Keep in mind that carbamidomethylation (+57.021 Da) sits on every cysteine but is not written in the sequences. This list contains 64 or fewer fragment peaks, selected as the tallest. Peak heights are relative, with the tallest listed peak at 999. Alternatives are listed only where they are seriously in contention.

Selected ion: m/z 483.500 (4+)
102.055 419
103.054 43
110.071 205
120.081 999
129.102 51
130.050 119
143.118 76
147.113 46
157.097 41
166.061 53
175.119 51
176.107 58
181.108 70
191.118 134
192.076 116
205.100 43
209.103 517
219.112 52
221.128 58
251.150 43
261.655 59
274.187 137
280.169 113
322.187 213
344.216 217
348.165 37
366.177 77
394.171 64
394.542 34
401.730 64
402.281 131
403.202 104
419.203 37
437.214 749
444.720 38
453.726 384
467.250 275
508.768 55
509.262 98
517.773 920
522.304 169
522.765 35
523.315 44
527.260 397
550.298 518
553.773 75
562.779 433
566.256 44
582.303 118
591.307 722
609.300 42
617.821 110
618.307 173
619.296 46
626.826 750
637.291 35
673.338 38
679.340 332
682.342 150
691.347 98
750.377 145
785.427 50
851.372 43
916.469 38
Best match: AHLDIEAFTMDREVRK
Confidence: high, 99%
Modified residues: none
Theoretical neutral mass: 1929.9731 Da
Matched intensity: 75%
Measured neutral mass: 1929.971 Da
Stretches of unproven order: A1-H2, R12-E13, V14-R15
Annotated peaks:
| m/z | ion |
|---|---|
| 102.055 | imm(E) |
| 110.071 | imm(H) |
| 120.081 | imm(F) |
| 129.102 | y1-H2O |
| 147.113 | y1 |
| 181.108 | a2 |
| 209.103 | b2 |
| 219.112 | b4 2+ |
| 251.150 | int(HL) |
| 322.187 | b3 |
| 344.216 | y5 2+ |
| 366.177 | int(HLD) |
| 394.542 | y9 3+ |
| 401.730 | y6 2+ |
| 402.281 | y3 |
| 403.202 | y13 4+ |
| 419.203 | b4-H2O |
| 437.214 | b4 |
| 467.250 | y7 2+ |
| 508.768 | y8-H2O 2+ |
| 509.262 | y8-NH3 2+ |
| 517.773 | y8 2+ |
| 522.304 | a5 |
| 550.298 | b5 |
| 582.303 | y9-H2O 2+ |
| 591.307 | y9 2+ |
| 617.821 | y10-H2O 2+ |
| 618.307 | y10-NH3 2+ |
| 626.826 | y10 2+ |
| 679.340 | b6 |
| 682.342 | y11-H2O 2+ |
| 691.347 | y11 2+ |
| 750.377 | b7 |
| 785.427 | y6-NH3 |
| 916.469 | y7-NH3 |

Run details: Taxonomy: Homo sapiens. Sample details: method: Q Exactive, LC-MS/MS. Spectra were acquired by HCD fragmentation.